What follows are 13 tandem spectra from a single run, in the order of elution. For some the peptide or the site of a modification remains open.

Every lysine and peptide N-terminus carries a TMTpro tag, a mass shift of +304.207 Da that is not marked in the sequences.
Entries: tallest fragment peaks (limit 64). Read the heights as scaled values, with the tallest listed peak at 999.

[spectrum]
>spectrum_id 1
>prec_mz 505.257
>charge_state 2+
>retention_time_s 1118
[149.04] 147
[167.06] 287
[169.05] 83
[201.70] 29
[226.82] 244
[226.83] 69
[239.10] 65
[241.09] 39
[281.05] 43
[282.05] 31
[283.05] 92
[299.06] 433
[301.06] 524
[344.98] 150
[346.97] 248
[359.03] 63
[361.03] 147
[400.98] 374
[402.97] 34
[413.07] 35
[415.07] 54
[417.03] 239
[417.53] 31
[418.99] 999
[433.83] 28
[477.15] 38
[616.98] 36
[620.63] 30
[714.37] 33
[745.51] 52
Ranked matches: no confident match

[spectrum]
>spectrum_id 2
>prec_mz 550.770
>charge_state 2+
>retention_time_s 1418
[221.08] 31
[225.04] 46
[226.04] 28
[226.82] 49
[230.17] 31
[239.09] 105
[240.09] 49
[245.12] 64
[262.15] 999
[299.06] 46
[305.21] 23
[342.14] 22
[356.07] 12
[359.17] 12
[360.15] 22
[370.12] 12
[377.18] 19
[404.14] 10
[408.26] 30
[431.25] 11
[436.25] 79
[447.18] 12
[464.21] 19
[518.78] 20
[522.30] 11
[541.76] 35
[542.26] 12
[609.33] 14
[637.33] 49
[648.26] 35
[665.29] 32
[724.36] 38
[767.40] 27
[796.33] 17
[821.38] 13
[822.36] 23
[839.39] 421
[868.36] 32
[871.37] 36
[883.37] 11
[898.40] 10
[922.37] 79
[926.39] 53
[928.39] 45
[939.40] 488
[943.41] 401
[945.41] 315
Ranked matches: {"MNSSDSR": "possible, 40%"}
Marked peaks:
262.15: y(2)
377.18: y(3)
464.21: y(4)
665.29: y(6)
436.25: b(1)
637.33: b(3)
724.36: b(4)
839.39: b(5)
245.12: y(2)-NH3
359.17: y(3)-H2O
360.15: y(3)-NH3
447.18: y(4)-NH3
648.26: y(6)-NH3
821.38: b(5)-H2O
822.36: b(5)-NH3
408.26: a(1)
522.30: a(2)
609.33: a(3)
541.76: parent-H2O²⁺
542.26: parent-NH3²⁺
404.14: int NSSD
305.21: intact tag

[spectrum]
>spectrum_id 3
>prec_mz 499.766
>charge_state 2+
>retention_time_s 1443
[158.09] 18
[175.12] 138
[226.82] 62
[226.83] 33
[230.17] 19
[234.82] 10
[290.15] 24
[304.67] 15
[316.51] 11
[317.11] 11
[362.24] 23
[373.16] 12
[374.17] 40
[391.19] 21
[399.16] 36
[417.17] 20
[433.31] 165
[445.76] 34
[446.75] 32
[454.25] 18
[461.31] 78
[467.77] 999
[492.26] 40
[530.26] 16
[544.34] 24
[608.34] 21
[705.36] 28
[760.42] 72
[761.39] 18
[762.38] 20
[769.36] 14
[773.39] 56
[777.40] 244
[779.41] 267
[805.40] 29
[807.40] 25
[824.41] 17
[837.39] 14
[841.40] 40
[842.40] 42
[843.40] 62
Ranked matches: unknown

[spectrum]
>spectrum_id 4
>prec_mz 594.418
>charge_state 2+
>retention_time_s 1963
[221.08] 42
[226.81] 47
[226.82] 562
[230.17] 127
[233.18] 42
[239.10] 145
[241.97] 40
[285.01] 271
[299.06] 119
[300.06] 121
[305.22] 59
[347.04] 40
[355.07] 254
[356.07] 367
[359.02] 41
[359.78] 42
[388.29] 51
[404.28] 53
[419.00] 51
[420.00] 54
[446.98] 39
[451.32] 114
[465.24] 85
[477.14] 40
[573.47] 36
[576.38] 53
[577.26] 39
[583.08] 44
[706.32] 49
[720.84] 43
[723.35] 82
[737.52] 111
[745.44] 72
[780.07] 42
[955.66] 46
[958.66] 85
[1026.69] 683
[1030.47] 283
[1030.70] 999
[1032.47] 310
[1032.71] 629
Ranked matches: none found

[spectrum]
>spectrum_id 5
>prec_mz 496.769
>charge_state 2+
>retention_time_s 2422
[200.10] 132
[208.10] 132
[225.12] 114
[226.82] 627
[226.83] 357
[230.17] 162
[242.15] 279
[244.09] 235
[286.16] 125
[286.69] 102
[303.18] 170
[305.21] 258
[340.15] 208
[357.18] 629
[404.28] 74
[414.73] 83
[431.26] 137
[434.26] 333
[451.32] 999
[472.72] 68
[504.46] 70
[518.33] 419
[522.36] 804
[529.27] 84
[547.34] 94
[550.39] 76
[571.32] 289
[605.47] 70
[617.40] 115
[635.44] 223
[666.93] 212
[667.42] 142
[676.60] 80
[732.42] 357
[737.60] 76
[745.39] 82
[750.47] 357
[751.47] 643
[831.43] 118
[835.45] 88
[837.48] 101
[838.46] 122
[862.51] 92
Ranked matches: no confident match

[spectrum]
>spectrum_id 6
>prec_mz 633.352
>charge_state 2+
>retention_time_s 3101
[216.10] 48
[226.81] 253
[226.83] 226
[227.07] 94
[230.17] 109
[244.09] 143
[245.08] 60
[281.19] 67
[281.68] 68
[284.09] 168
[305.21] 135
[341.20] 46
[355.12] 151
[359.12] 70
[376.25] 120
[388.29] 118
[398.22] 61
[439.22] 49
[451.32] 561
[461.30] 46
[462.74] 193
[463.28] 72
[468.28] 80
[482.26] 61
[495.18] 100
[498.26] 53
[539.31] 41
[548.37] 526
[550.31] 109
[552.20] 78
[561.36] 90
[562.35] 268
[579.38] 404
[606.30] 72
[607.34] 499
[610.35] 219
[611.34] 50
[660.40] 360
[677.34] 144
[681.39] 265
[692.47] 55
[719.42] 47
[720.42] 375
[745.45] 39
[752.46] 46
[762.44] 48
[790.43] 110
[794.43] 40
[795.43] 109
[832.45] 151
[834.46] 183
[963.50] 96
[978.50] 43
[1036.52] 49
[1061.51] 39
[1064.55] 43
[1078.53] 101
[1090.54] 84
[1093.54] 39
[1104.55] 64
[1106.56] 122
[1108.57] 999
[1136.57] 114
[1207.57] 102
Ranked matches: {"EGDALSTLR": "possible, 55%"}
Marked peaks:
660.40: y(6)
832.45: y(8)
606.30: b(3)
677.34: b(4)
790.43: b(5)
978.50: b(7)
463.28: a(2)
762.44: a(5)
305.21: intact tag

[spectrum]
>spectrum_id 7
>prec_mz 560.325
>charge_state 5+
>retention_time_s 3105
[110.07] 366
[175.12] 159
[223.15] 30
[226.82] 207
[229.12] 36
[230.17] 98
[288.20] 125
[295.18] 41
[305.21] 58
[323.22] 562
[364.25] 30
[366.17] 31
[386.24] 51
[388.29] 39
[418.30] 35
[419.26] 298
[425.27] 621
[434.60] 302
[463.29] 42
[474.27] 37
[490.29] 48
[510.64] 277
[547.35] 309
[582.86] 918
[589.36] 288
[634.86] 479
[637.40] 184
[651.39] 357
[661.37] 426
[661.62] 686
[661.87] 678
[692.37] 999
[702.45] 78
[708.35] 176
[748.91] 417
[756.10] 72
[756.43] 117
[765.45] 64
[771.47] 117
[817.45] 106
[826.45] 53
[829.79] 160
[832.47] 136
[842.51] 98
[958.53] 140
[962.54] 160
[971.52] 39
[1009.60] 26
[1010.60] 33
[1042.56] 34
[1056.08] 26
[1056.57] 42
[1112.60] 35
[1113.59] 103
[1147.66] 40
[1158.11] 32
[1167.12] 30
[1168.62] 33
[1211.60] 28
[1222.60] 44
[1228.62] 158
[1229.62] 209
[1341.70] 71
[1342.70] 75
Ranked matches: none found

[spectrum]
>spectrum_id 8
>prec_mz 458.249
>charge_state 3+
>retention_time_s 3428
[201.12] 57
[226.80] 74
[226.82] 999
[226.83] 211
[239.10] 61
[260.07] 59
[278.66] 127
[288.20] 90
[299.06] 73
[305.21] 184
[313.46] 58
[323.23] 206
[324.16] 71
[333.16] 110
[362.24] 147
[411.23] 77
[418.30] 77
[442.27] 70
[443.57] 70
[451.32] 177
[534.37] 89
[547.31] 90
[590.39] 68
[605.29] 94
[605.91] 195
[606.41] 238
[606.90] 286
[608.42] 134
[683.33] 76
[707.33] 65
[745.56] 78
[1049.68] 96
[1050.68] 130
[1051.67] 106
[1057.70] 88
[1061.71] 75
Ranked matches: none found

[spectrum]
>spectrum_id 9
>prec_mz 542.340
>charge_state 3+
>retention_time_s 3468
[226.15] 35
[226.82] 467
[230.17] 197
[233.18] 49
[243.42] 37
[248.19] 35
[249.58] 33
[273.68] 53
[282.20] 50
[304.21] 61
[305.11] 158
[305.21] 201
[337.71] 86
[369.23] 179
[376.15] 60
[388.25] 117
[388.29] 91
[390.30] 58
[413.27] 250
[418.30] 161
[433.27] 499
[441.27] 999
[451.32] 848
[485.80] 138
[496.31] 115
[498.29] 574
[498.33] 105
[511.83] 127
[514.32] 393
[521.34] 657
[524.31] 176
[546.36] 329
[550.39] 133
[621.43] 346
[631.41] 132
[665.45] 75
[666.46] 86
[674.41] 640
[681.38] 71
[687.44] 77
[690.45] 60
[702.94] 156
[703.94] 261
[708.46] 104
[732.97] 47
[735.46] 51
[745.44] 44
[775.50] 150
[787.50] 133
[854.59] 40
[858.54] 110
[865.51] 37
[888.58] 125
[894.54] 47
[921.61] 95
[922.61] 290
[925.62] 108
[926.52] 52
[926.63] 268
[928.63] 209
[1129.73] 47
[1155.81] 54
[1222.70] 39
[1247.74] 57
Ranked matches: unassigned

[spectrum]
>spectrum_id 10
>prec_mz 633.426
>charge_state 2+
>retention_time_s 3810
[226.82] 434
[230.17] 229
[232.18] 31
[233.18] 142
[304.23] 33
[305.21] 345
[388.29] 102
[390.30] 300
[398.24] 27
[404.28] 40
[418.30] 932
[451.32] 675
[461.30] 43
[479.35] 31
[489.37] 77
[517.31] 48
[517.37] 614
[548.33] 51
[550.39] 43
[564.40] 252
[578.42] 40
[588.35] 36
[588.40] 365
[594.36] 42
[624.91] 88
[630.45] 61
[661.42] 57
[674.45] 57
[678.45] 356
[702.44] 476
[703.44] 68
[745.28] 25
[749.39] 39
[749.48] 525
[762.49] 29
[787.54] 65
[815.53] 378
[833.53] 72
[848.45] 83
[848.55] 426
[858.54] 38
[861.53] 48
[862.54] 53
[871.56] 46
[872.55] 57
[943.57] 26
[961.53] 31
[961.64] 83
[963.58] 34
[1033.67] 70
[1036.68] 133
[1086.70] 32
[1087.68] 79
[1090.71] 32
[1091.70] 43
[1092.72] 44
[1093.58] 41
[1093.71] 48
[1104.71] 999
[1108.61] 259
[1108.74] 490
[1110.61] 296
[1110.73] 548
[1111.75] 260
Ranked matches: {"IVAGGLK": "likely, 70%"}
Marked peaks:
451.32: y(1)
564.40: y(2)
678.45: y(4)
749.48: y(5)
848.55: y(6)
418.30: b(1)
517.37: b(2)
588.40: b(3)
702.44: b(5)
815.53: b(6)
661.42: y(4)-NH3
390.30: a(1)
489.37: a(2)
674.45: a(5)
787.54: a(6)
624.91: parent-NH3²⁺
305.21: intact tag

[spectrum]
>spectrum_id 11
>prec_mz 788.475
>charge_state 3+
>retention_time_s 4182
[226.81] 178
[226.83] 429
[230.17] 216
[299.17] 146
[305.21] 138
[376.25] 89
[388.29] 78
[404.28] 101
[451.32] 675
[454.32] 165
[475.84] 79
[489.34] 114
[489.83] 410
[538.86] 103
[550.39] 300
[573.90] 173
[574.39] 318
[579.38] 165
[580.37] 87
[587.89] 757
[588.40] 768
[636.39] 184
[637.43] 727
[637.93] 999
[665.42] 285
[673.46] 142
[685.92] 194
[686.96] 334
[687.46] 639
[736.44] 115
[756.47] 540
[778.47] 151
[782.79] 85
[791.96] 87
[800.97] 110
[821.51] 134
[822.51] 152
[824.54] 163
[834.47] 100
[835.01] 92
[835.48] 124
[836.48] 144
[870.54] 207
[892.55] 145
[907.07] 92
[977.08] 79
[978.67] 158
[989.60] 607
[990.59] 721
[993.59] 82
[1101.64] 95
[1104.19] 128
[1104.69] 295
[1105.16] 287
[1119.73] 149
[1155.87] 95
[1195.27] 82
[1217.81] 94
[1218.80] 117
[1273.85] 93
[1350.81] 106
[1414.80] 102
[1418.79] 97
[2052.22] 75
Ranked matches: {"AKNFTTVTEALQK": "probable, 90%"}
Marked peaks:
451.32: y(1)
579.38: y(2)
892.55: y(5)
993.59: y(6)
376.25: b(1)
636.39: b(6)²⁺
685.92: b(7)²⁺
736.44: b(8)²⁺
800.97: b(9)²⁺
836.48: b(10)²⁺
791.96: b(9)-H2O²⁺
305.21: intact tag
Probable second peptide in the scan: VAKAPVVVPAGVDVK, 3+, precursor 787.84. Ions: y(2) 550.39, y(3) 665.42, y(5) 821.51, y(7) 989.60, b(7) 1273.85

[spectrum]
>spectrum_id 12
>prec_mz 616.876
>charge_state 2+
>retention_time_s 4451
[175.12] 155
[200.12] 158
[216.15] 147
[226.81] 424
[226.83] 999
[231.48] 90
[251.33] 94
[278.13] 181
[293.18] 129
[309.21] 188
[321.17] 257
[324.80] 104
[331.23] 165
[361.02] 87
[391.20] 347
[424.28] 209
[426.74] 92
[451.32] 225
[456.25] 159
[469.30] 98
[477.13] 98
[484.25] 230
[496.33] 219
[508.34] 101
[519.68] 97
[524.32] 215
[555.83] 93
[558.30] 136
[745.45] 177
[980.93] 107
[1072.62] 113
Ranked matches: none found

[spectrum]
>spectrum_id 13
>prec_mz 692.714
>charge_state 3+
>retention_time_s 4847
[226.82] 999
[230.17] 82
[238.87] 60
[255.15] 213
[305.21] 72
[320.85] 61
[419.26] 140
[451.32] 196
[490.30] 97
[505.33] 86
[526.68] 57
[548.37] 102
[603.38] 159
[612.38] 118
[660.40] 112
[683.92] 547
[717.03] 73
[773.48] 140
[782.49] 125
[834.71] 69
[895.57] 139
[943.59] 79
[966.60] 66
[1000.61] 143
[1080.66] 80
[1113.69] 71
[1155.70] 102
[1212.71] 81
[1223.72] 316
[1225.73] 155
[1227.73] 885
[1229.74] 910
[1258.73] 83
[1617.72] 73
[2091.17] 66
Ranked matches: not identified

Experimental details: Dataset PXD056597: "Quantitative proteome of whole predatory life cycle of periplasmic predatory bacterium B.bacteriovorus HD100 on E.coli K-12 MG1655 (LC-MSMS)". Biological source: Bdellovibrio bacteriovorus HD100. The sample: strain: HD100 and K-12 MG1655; material: cell pellet; genotype: wild type; medium: Ca/HEPES buffer. Protein digestion was performed with trypsin. Spectrometer: Orbitrap Fusion Lumos.